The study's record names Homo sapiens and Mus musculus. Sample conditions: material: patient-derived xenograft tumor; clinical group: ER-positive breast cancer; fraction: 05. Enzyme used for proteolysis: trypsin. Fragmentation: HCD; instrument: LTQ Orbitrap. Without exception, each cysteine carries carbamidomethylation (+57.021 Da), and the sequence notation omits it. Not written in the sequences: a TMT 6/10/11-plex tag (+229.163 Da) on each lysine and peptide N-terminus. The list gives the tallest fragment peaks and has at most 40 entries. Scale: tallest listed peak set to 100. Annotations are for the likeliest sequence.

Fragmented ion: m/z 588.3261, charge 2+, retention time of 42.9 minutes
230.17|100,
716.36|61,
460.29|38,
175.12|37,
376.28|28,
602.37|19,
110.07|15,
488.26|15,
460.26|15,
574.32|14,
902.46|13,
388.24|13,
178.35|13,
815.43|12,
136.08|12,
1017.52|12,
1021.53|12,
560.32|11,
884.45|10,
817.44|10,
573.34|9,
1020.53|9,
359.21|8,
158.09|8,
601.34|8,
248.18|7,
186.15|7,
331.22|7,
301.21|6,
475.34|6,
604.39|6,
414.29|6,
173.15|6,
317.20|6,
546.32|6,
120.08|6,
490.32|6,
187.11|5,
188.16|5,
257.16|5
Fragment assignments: cleaved tag = 230.17, b4 = 716.36, y4 = 460.29, y1 = 175.12, b2 = 488.26, a2 = 460.26, b6 = 902.46, b5 = 815.43, b6-H2O = 884.45, y7 = 817.44, a3 = 573.34, b1 = 359.21, y1-NH3 = 158.09, b3 = 601.34, a1 = 331.22, int VS = 187.11, y2-NH3 = 257.16
Ranking:
- EELDVSVR [0.99]
PTMs: only the fixed ones; Chemical formula: C47[13C]4H87N12[15N]O18; Calculated mass: 1174.6397 Da; Bonds covered: 7 of 7; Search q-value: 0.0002; Stretches of unproven order: none